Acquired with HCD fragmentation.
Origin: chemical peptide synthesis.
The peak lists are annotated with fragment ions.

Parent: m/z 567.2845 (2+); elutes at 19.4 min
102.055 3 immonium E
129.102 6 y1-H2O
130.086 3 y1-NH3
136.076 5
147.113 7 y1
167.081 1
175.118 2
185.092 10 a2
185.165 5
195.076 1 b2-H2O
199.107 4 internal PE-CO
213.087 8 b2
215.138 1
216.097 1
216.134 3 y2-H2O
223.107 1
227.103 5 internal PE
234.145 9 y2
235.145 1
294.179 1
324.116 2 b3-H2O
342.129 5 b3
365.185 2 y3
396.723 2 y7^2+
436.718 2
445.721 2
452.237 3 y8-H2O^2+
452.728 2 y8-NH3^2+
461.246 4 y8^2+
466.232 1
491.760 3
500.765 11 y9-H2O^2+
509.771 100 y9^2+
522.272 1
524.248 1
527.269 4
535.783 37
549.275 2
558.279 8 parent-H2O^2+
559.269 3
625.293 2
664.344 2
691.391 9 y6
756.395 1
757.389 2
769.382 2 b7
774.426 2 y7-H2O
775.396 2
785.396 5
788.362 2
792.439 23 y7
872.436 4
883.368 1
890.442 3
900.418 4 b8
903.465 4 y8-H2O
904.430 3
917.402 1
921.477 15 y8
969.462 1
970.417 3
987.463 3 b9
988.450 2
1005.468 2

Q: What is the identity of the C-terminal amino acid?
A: Lysine (K)

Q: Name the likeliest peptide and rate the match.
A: DPETGRLMSK - 0.99

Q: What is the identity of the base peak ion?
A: Ion: y9^2+. m/z: 509.771. Corresponds to the last 9 residues (PETGRLMSK), charge 2+.

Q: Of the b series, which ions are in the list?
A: b2, b3, b7, b8 and b9.